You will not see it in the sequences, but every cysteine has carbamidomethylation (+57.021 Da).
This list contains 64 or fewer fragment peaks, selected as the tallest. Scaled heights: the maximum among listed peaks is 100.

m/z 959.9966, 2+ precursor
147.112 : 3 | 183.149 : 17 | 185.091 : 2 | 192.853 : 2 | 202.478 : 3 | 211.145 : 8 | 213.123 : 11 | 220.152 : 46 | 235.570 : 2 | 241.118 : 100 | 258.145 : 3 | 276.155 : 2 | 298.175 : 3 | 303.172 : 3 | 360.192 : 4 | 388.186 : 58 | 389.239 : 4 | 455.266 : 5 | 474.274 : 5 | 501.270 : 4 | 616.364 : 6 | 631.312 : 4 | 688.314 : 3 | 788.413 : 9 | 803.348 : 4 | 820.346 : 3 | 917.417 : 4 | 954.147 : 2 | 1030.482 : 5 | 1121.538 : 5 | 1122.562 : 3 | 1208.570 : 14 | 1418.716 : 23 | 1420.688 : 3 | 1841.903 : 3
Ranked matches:
  [Delta:H(2)C(2)]-VDFIPISGFEGDNLIEK: 0.85
  anything else: 0.15
Modifications: an acetaldehyde adduct on the N-terminus
Monoisotopic mass: 1917.9724 Da
Precursor error: +3.3 ppm
Explained intensity: 73%
Cleavages seen: 10 of 16
Protein's organism: Plasmodium falciparum
Ion assignments:
b2: 241.12
b3: 388.19
y13: 1418.72
IP-CO internal: 183.15
y11: 1208.57
a2: 213.12
y7: 788.41
IP internal: 211.15
y5: 616.36
y10: 1121.54
a3: 360.19
b4: 501.27
y3: 389.24
y1: 147.11
y2-H2O: 258.15
PIS internal: 298.18
y2: 276.16

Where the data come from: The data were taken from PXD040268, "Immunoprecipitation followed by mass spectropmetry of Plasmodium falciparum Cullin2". Taxonomy: Plasmodium falciparum 3D7. Recorded for this sample: material: asexual blood-stage parasites (saponin-isolated); genotype: PfCullin-2-cDDHA knock-in (HA-tagged); treatment: bait PfCullin-2-HA; extract: anti-HA immunoprecipitate. enzyme=trypsin. Instrument used: Q Exactive HF. Fragmentation used: HCD.